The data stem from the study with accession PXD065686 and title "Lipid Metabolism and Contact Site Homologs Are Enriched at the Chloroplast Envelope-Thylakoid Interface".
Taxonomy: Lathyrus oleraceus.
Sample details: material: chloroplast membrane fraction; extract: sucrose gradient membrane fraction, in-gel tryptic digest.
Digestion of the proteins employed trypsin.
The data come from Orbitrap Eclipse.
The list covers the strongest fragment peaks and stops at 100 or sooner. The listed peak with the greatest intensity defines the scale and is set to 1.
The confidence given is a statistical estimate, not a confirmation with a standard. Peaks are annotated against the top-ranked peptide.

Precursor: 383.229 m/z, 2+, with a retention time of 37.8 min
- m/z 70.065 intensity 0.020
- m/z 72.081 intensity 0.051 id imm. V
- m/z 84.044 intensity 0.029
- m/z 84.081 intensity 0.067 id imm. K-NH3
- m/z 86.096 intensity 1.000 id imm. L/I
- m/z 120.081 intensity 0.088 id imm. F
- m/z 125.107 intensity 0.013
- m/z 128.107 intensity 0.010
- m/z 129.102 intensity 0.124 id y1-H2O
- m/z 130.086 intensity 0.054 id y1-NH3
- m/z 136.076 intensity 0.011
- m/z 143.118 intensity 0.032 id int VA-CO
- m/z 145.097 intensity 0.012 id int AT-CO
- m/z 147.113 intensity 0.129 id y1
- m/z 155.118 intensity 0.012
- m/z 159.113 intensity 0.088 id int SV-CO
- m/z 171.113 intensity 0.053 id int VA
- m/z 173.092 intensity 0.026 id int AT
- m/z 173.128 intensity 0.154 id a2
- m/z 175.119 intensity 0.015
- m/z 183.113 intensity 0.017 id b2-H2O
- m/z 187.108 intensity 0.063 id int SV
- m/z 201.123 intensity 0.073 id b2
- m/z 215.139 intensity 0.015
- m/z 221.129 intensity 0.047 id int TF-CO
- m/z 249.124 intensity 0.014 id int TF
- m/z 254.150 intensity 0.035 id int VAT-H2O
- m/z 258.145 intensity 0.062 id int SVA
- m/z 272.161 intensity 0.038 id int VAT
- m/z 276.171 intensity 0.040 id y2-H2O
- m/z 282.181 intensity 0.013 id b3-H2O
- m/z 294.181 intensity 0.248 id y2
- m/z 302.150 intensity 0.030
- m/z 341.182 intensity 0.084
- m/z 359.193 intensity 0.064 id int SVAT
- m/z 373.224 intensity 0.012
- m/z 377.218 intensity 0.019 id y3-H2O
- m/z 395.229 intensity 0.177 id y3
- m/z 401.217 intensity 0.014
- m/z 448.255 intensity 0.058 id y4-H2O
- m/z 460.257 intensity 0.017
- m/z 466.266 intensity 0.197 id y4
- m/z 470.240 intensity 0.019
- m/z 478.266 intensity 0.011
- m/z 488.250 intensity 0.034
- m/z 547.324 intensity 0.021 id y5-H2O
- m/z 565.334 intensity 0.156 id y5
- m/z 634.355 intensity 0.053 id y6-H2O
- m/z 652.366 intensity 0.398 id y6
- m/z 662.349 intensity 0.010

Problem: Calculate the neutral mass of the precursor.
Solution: 764.443 Da, from (m/z − 1.00728) × 2.

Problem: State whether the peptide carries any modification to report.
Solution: Modifications to report: none.

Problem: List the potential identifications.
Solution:
  ISVATFK: 0.99

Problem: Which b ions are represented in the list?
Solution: b2.

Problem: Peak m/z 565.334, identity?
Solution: mz=565.334; ion=y5; description=the last 5 residues (VATFK), charge 1+

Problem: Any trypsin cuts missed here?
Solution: Zero.

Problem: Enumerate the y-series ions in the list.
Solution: y1, y2, y3, y4, y5 and y6.